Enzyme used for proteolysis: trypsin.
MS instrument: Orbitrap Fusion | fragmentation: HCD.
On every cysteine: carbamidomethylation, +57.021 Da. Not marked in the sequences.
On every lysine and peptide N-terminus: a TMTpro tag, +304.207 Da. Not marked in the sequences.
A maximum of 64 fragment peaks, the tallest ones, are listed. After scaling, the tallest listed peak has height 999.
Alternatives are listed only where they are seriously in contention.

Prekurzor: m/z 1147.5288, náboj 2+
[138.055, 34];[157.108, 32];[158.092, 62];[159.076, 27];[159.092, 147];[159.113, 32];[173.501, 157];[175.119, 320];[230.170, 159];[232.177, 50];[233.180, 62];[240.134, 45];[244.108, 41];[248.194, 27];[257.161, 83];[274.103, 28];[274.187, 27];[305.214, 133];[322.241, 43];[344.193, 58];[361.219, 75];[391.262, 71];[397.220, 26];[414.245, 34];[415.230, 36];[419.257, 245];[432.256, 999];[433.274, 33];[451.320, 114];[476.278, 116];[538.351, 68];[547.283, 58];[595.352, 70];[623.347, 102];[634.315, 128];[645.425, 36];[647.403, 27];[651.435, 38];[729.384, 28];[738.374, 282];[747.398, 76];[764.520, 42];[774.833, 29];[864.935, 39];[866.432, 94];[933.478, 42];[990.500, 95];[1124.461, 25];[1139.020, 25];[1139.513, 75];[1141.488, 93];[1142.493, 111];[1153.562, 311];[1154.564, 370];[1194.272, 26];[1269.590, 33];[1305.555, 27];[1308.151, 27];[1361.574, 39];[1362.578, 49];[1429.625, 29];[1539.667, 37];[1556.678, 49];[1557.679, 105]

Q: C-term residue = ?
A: Arginine (R)

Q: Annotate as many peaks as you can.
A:
157.108: y1-H2O
158.092: y1-NH3
159.076: int(AS)
159.092: imm W
175.119: y1
244.108: int(GW)
257.161: y2-NH3
274.103: int(SDA)
274.187: y2
305.214: whole tag
344.193: y3-NH3
361.219: y3
391.262: a1
414.245: y4-H2O
415.230: y4-NH3
419.257: b1
432.256: y4
476.278: b2
547.283: y5
595.352: a3
623.347: b3
634.315: y6
729.384: y7-H2O
738.374: b4
747.398: y7
866.432: b5
933.478: y8
990.500: y9
1124.461: b7-NH3
1139.020: precursor-NH3++
1141.488: b7
1142.493: b7 isotope
1153.562: y10
1154.564: y10 isotope
1361.574: b9
1362.578: b9 isotope
1556.678: y13

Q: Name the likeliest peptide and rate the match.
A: NGFDQCDYGWLSDASVR
Reliability: 0.99
Alternatives: -

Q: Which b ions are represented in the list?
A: b1, b2, b3, b4, b5, b7 and b9.